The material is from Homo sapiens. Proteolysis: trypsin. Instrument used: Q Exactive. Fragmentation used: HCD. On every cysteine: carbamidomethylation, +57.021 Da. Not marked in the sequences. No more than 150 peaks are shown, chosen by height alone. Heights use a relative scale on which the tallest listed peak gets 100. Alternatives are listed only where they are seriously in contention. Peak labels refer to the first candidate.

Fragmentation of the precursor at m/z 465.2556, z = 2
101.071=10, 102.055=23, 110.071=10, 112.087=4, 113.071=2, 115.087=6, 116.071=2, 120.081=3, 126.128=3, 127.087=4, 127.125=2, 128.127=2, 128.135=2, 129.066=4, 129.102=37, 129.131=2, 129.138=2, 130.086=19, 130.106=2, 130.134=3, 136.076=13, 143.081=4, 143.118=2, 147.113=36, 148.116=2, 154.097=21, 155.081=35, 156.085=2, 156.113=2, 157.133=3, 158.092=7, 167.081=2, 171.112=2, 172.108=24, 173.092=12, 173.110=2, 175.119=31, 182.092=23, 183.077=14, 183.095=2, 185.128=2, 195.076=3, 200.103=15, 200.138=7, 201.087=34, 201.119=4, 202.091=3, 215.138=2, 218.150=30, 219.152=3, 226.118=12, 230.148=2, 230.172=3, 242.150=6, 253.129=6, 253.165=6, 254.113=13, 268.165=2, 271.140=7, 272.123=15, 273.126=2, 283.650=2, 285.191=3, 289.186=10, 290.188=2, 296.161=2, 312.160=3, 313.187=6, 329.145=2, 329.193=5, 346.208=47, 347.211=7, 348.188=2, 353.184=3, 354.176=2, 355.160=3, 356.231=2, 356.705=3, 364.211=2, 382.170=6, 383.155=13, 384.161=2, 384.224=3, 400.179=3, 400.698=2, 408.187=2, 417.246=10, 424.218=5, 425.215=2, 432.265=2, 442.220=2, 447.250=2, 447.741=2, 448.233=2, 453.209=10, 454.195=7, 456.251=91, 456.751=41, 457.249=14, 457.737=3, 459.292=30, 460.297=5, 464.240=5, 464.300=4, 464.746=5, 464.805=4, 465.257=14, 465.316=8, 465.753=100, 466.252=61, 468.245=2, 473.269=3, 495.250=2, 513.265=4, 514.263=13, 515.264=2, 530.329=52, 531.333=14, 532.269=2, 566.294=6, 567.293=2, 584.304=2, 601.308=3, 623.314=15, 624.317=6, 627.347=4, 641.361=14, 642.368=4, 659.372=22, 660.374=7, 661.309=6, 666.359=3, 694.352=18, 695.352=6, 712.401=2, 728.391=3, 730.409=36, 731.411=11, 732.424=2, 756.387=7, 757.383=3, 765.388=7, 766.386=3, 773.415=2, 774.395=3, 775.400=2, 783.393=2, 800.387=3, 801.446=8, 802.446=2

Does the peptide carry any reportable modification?
None.

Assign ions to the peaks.
147.113 (y(1) +K), 218.150 (y(2) +A), 289.186 (y(3) +A), 346.208 (y(4) +G), 459.292 (y(5) +L), 230.148 (y(5)++), 530.329 (y(6) +A), 659.372 (y(7) +E), 730.409 (y(8) +A), 801.446 (y(9) +A), 200.103 (b(2) +QA), 271.140 (b(3) +A), 400.179 (b(4) +E), 584.304 (b(6) +AL), 783.393 (b(9) +GAA), 129.102 (y(1)-H2O), 130.086 (y(1)-NH3), 200.138 (y(2)-H2O), 641.361 (y(7)-H2O), 712.401 (y(8)-H2O), 356.705 (y(8)-H2O++), 182.092 (b(2)-H2O), 183.077 (b(2)-NH3), 253.129 (b(3)-H2O), 254.113 (b(3)-NH3), 382.170 (b(4)-H2O), 383.155 (b(4)-NH3), 453.209 (b(5)-H2O), 454.195 (b(5)-NH3), 566.294 (b(6)-H2O), 623.314 (b(7)-H2O), 694.352 (b(8)-H2O), 765.388 (b(9)-H2O), 101.071 (a(1)), 172.108 (a(2)), 456.251 (prec-H2O++), 465.257 (prec++), 115.087 (int(AA-CO)), 129.066 (int(GA)), 143.081 (int(AA)), 143.118 (int(LG-CO)), 157.133 (int(AL-CO)), 171.112 (int(LG)), 173.092 (int(AE-CO)), 185.128 (int(AL)), 201.087 (int(AE)), 242.150 (int(ALG)), 272.123 (int(AAE)), 313.187 (int(ALGA)), 102.055 (immonium E), 148.116 (y(1) isotope), 173.110 (a(2) isotope), 183.095 (b(2)-H2O isotope), 202.091 (int(AE) isotope), 219.152 (y(2) isotope), 273.126 (int(AAE) isotope), 290.188 (y(3) isotope), 347.211 (y(4) isotope), 384.161 (b(4)-NH3 isotope), 456.751 (prec-H2O++ isotope), 457.249 (prec-H2O++ 2nd isotope), 460.297 (y(5) isotope), 531.333 (y(6) isotope), 567.293 (b(6)-H2O isotope), 624.317 (b(7)-H2O isotope), 642.368 (y(7)-H2O isotope), 660.374 (y(7) isotope), 695.352 (b(8)-H2O isotope), 731.411 (y(8) isotope), 766.386 (b(9)-H2O isotope), 802.446 (y(9) isotope)

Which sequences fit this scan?
QAAEALGAAK 99%

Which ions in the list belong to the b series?
b2, b3, b4, b6 and b9.

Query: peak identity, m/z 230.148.
The ion y(5)++ gives the peak at m/z 230.148; it corresponds to the last 5 residues (LGAAK), charge 2+.